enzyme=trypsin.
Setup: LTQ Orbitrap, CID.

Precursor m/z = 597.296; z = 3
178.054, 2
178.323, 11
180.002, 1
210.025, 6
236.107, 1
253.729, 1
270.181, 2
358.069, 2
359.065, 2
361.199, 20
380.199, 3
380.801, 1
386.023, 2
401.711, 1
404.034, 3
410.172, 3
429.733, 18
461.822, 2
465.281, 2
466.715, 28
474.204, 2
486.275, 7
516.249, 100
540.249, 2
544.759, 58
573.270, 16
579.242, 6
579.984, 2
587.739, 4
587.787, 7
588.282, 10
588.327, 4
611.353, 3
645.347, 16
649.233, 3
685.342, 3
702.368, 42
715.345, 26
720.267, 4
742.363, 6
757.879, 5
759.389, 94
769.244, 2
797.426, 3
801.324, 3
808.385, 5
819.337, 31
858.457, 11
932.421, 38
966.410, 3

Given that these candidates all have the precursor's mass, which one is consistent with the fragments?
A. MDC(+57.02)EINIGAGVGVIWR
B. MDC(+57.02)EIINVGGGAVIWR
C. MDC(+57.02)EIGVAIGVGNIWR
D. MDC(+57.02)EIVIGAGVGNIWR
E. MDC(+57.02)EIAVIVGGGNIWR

MDC(+57.02)EIAVIVGGGNIWR, listed as E.

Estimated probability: 0.99
Annotation:
| m/z | ion |
|---|---|
| 361.199 | y2 |
| 588.327 | y4 |
| 645.347 | y5 |
| 702.368 | y6 |
| 759.389 | y7 |
| 380.199 | y7++ |
| 858.457 | y8 |
| 429.733 | y8++ |
| 486.275 | y9++ |
| 649.233 | b5 |
| 720.267 | b6 |
| 819.337 | b7 |
| 932.421 | b8 |
| 685.342 | y6-NH3 |
| 742.363 | y7-NH3 |
| 801.324 | b7-H2O |
| 270.181 | internal-IVG |
| 474.204 | internal-C(+57.02)EIA |